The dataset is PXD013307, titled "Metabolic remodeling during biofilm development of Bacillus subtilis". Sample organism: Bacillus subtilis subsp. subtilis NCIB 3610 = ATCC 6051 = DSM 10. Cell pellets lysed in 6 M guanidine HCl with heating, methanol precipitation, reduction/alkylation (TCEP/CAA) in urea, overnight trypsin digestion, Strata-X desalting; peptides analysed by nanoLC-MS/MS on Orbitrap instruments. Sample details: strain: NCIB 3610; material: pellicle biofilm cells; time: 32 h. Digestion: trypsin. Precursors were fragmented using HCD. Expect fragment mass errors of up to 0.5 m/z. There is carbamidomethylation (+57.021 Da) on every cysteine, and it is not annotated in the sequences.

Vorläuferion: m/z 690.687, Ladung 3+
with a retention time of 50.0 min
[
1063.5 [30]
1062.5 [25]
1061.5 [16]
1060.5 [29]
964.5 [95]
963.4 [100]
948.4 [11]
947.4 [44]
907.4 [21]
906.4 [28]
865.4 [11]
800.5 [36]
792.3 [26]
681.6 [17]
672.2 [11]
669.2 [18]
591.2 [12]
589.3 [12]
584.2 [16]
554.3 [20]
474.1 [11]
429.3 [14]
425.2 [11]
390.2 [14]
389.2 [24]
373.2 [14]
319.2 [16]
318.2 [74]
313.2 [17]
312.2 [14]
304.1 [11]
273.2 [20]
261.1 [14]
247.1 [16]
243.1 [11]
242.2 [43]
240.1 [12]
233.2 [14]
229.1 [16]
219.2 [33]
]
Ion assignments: 312.2 = y2 +HR, 425.2 = y3 +I, 554.3 = y4 +E, 800.5 = y6 +MD, 947.4 = y7 +F, 1060.5 = y8 +L, 865.4 = y15²⁺, 242.2 = b3 +AGL, 313.2 = a4, 669.2 = y5 or b7, 1061.5 = y8 M+1
Potential peptides:
- AGLVEQANGGILFMDEIHR: firm, 99%
PTMs: none | Chemical formula: C90H144N26O28S | Theoretical neutral mass: 2069.0364 Da | Share of listed intensity explained: 26% | Observed mass: 2069.039 Da | Order not fixed by the main ion series: A1-L3, E5-I11, M14-D15, H18-R19